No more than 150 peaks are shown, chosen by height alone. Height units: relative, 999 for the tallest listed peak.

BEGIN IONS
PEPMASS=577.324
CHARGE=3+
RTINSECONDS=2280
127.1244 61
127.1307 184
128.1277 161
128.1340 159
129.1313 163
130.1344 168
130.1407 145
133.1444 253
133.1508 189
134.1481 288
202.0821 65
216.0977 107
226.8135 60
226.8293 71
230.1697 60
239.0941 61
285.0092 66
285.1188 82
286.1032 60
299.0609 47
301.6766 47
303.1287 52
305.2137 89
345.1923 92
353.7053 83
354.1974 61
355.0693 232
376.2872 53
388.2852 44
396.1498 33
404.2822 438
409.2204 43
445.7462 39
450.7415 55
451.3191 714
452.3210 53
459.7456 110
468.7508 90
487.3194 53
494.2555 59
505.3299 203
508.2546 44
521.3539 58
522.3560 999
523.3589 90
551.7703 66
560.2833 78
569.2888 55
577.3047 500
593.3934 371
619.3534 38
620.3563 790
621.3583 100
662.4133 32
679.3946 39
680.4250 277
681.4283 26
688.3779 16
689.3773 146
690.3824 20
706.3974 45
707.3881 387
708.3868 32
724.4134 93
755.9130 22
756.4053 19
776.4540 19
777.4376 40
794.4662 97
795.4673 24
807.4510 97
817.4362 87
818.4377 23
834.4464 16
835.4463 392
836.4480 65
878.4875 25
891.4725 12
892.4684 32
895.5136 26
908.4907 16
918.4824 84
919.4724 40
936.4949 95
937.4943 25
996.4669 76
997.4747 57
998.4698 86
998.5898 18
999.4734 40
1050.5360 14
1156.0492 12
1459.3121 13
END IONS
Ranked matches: {"(tmtpro)-VTDSQTNSAAK(tmtpro)": 0.99}
Mods: a TMTpro tag on the N-terminus and a TMTpro tag on K11 | Chemical formula: C60[13C]14H126N16[15N]4O26 | Theoretical neutral mass: 1728.9503 Da | Bonds covered: 10 of 10 | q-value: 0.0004 | Taxon: Bdellovibrio bacteriovorus | Precursor neutral mass: 1728.950 Da | Stretches of unproven order: none
Annotation:
tag reporter: 127.1244
tag reporter: 127.1307
tag reporter: 128.1277
tag reporter: 128.1340
tag reporter: 129.1313
tag reporter: 130.1344
tag reporter: 130.1407
tag reporter: 133.1444
tag reporter: 133.1508
tag reporter: 134.1481
NS internal: 202.0821
SQ internal: 216.0977
TNS-H2O internal: 285.1188
TNS internal: 303.1287
whole tag: 305.2137
a1+: 376.2872
b1+: 404.2822
y1+: 451.3191
y1+ isotope: 452.3210
b2-H2O+: 487.3194
b2+: 505.3299
y2+: 522.3560
y2+ isotope: 523.3589
y3+: 593.3934
b3+: 620.3563
b3+ isotope: 621.3583
y4-H2O+: 662.4133
a4+: 679.3946
y4+: 680.4250
y4+ isotope: 681.4283
b4-H2O+: 689.3773
b4-H2O+ isotope: 690.3824
b4+: 707.3881
b4+ isotope: 708.3868
y5-H2O+: 776.4540
y5-NH3+: 777.4376
y5+: 794.4662
y5+ isotope: 795.4673
a5+: 807.4510
b5-H2O+: 817.4362
b5-H2O+ isotope: 818.4377
b5+: 835.4463
b5+ isotope: 836.4480
y6-NH3+: 878.4875
y6+: 895.5136
b6-H2O+: 918.4824
b6-NH3+: 919.4724
b6+: 936.4949
b6+ isotope: 937.4943
b7+: 1050.5360

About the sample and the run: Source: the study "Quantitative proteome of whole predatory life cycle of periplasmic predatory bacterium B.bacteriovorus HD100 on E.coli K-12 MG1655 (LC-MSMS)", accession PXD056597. Sample origin: Bdellovibrio bacteriovorus HD100. Recorded for this sample: strain: HD100 and K-12 MG1655; material: cell pellet; genotype: wild type; medium: Ca/HEPES buffer. For digestion, trypsin was used. The peptides were measured on Orbitrap Fusion Lumos.